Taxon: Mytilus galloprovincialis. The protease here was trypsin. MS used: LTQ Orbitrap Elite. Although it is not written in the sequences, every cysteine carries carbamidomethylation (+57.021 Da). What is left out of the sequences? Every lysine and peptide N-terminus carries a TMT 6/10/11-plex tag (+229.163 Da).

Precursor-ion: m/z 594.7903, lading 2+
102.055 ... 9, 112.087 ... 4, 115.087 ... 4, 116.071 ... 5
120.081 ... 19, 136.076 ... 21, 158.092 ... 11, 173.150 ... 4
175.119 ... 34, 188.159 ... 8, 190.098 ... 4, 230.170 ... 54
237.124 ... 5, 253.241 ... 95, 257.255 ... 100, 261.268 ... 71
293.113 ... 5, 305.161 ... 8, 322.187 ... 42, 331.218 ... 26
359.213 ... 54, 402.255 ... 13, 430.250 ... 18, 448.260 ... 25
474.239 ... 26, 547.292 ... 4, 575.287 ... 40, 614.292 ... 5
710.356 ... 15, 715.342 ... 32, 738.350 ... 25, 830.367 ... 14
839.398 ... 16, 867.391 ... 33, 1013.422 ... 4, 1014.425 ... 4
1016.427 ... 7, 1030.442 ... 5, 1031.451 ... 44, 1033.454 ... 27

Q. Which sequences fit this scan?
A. EDTYEFR
ID confidence: 99%

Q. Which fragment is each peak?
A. [(102.06, "E immonium"), (112.09, "R-NH3 immonium"), (120.08, "F immonium"), (136.08, "Y immonium"), (158.09, "y1-NH3+"), (175.12, "y1+"), (230.17, "cleaved tag"), (293.11, "internal YE"), (305.16, "y2-NH3+"), (322.19, "y2+"), (331.22, "a1+"), (359.21, "b1+"), (474.24, "b2+"), (547.29, "a3+"), (575.29, "b3+"), (614.29, "y4+"), (710.36, "a4+"), (715.34, "y5+"), (738.35, "b4+"), (830.37, "y6+"), (839.40, "a5+"), (867.39, "b5+")]

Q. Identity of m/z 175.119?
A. The peak at m/z 175.119 is assigned to y1+, which represents the last residue (R), charge 1+.